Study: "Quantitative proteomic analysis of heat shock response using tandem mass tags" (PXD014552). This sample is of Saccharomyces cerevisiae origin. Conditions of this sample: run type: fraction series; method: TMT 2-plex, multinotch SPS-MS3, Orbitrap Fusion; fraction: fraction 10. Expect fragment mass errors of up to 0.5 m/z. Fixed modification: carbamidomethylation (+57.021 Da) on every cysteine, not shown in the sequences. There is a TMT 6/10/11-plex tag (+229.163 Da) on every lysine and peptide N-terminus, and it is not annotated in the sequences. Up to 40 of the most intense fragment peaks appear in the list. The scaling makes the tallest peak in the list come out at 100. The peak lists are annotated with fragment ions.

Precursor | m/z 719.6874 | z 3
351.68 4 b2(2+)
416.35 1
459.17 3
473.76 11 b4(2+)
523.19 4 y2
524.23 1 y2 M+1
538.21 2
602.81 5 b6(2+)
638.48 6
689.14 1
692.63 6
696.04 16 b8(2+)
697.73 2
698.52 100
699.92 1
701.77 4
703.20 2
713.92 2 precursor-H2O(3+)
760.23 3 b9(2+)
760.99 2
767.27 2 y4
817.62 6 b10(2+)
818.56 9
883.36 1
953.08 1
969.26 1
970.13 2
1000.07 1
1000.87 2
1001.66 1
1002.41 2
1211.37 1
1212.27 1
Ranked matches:
- KDEDEEADEDM[Oxidation]K [99%]
Modified residues: oxidation on M11
Formula: C80[13C]12H148N17[15N]3O36S
Precursor error: +0.2 ppm
From protein: Proteasome subunit alpha type-3 (PRE9, P23638)
Precursor neutral mass: 2156.040 Da